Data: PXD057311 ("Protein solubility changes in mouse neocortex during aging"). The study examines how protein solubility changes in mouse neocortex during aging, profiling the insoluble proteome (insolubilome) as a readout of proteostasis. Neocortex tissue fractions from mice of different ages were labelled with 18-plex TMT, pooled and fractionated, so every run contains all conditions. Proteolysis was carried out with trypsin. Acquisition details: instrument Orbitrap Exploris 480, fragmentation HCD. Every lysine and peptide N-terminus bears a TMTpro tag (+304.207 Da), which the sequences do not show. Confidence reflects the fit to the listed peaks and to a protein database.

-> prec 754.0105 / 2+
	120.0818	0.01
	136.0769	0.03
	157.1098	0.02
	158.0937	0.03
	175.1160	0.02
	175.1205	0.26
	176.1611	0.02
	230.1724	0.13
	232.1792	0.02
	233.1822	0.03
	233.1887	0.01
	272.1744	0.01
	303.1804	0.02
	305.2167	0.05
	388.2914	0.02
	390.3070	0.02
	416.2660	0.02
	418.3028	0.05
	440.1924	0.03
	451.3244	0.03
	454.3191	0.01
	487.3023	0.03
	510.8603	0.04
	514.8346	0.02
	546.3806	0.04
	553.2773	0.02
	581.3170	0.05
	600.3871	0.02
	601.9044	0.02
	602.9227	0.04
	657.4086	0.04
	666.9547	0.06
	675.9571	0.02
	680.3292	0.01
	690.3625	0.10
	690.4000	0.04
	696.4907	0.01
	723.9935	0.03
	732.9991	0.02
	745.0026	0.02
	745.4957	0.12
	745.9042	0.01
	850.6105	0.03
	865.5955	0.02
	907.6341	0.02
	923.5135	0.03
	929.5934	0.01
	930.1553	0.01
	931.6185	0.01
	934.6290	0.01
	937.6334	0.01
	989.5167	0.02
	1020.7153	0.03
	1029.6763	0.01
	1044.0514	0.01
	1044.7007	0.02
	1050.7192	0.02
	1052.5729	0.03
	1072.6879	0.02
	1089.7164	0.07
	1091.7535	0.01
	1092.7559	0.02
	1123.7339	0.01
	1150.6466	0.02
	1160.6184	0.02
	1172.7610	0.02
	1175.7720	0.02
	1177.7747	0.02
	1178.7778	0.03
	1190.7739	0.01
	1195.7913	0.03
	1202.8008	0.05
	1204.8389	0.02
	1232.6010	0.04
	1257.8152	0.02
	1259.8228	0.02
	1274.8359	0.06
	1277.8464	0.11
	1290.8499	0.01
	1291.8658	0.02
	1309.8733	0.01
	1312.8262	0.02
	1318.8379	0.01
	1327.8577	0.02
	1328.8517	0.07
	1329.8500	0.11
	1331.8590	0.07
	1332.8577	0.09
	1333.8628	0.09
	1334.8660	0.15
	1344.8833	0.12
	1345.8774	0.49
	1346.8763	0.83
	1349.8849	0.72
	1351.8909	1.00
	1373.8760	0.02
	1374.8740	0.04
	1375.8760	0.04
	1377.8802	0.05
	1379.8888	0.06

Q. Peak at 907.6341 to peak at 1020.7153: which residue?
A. The observed gap, 113.0812, agrees with the residue mass of leucine or isoleucine (L/I), 113.0841.

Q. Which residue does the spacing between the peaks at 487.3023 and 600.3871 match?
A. gap=113.0848; residue=leucine or isoleucine (L/I); residue mass=113.0841

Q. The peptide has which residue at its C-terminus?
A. Residue: arginine (R).

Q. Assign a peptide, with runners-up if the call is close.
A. LKGLALQR (prob. 99%)

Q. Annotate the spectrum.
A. 175.1205 -> y1, 745.4957 -> precursor-NH3^2+, 1089.7164 -> y7, 666.9547 -> b7^2+, 305.2167 -> tag ion, 418.3028 -> b1, 657.4086 -> y6, 546.3806 -> b5^2+, 602.9227 -> b6^2+, 510.8603 -> b4^2+, 850.6105 -> b2, 487.3023 -> y4, 158.0937 -> y1-NH3, 1020.7153 -> b4, 1204.8389 -> b6, 600.3871 -> y5, 1092.7559 -> b5 iso1, 745.0026 -> precursor-H2O^2+, 907.6341 -> b3, 416.2660 -> y3, 390.3070 -> a1, 1072.6879 -> y7-NH3, 157.1098 -> y1-H2O, 303.1804 -> y2, 1091.7535 -> b5

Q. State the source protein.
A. Spectrin alpha chain, non-erythrocytic 1 (Sptan1, P16546), residues 240 to 247.

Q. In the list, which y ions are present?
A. y1, y2, y3, y4, y5, y6 and y7.